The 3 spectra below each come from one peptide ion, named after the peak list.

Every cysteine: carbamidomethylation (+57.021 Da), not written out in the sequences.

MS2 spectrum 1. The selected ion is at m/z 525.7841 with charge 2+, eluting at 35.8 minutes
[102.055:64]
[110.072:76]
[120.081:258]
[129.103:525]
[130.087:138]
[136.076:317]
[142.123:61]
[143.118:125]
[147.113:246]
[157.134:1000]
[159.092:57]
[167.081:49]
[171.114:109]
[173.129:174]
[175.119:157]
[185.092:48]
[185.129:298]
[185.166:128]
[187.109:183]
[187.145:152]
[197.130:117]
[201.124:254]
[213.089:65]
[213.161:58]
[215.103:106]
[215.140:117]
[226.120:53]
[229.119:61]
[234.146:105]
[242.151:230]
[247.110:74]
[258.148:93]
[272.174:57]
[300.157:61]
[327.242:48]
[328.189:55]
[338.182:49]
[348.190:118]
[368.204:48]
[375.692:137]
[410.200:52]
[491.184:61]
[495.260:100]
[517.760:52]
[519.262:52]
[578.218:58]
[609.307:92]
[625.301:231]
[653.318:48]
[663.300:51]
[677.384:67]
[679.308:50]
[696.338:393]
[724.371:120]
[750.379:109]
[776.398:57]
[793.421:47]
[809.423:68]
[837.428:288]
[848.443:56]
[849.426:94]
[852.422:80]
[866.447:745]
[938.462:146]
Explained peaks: 147.113 -> y1 +K, 234.146 -> y2 +S, 348.190 -> y3 +N, 495.260 -> y4 +F, 609.307 -> y5 +N, 696.338 -> y6 +S, 809.423 -> y7 +L, 866.447 -> y8 +G, 185.129 -> b2 +AI, 242.151 -> b3 +G, 129.103 -> y1-H2O, 130.087 -> y1-NH3, 679.308 -> y6-NH3, 848.443 -> y8-H2O, 849.426 -> y8-NH3, 157.134 -> a2, 143.118 -> internal IG-CO, 171.114 -> internal IG, 173.129 -> internal LS-CO, 201.124 -> internal LS, 258.148 -> internal GLS, 120.081 -> immonium F
Peptide candidates: {"AIGLSNFNSK": 0.99}
Intensity explained: 57%

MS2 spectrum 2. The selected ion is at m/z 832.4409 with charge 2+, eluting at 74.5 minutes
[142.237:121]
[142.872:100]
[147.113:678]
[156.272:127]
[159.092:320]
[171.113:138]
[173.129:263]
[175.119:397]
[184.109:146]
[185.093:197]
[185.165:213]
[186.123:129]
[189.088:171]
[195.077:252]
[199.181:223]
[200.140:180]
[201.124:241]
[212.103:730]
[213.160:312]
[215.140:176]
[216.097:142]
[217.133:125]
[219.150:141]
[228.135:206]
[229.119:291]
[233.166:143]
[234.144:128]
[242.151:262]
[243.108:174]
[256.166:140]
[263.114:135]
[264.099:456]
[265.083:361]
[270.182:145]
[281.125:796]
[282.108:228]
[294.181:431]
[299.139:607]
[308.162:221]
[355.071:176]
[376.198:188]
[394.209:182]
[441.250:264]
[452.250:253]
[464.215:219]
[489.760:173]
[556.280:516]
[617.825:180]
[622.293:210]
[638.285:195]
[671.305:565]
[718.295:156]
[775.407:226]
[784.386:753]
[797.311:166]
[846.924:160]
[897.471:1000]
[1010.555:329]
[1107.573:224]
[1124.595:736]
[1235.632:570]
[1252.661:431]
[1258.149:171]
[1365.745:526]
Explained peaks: 147.113 -> y1 +K, 294.181 -> y2 +F, 441.250 -> y3 +F, 556.280 -> y4 +D, 671.305 -> y5 +D, 784.386 -> y6 +L, 897.471 -> y7 +L, 1010.555 -> y8 +L, 1124.595 -> y9 +N, 1252.661 -> y10 +Q, 1365.745 -> y11 +L, 775.407 -> y13++ +PS, 212.103 -> b2 +NP, 299.139 -> b3 +S, 1107.573 -> y9-NH3, 1235.632 -> y10-NH3, 617.825 -> y10-H2O++, 195.077 -> b2-NH3, 281.125 -> b3-H2O, 282.108 -> b3-NH3, 394.209 -> b4-H2O, 184.109 -> a2, 173.129 -> internal SL-CO, 185.093 -> internal PS, 200.140 -> internal NL-CO, 201.124 -> internal SL, 228.135 -> internal NL, 229.119 -> internal LD, 242.151 -> internal LQ, 243.108 -> internal QN
Peptide candidates: {"NPSLQNLLLDDFFK": 0.99}
Intensity explained: 65%

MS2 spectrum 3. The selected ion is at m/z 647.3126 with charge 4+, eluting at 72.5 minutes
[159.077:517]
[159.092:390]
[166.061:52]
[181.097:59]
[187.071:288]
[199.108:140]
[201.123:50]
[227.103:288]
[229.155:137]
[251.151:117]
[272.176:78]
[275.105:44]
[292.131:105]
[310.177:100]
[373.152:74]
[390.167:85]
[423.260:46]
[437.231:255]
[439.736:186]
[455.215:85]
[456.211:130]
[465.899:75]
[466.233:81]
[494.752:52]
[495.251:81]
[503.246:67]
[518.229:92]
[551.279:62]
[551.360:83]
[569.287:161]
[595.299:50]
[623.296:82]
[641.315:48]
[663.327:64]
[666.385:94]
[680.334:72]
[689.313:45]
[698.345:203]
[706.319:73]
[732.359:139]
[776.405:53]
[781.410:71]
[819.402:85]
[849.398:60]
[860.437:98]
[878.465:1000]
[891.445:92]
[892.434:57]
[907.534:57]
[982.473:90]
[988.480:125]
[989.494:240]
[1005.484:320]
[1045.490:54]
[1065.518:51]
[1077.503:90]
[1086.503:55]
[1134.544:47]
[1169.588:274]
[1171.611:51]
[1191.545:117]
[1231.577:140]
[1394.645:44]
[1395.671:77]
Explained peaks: 310.177 -> y2 +YK, 423.260 -> y3 +L, 551.360 -> y4 +K, 666.385 -> y5 +D, 781.410 -> y6 +D, 878.465 -> y7 +P, 439.736 -> y7++, 1169.588 -> y9 +YQ, 1395.671 -> y11 +PE, 698.345 -> y11++, 465.899 -> y11+++, 982.473 -> y16++, 187.071 -> b2 +GE, 373.152 -> b3 +W, 623.296 -> b5 +IH, 849.398 -> b7 +PE, 1077.503 -> b9 +ID, 1191.545 -> b10 +N, 989.494 -> y8-NH3, 495.251 -> y8-NH3++, 159.077 -> a2, 595.299 -> a5, 199.108 -> internal PE-CO, 227.103 -> internal PE, 251.151 -> internal IH, 292.131 -> internal YQ, 390.167 -> internal PEY, 437.231 -> internal WIH, 455.215 -> internal PEID, 456.211 -> internal PDDK, 518.229 -> internal PEYQ, 732.359 -> internal PDDKLY, 159.092 -> immonium W, 466.233 -> y11+++ iso1
Peptide candidates: {"GEWIHPEIDNPEYQPDDKLYK": 0.99}
Intensity explained: 71%

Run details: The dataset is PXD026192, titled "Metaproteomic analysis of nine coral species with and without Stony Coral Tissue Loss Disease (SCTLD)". Sample details: organism: Colpophyllia natans; material: coral nubbin (tissue with skeleton). The peptides come from proteins digested with trypsin. The measurements were made on Orbitrap Fusion Lumos.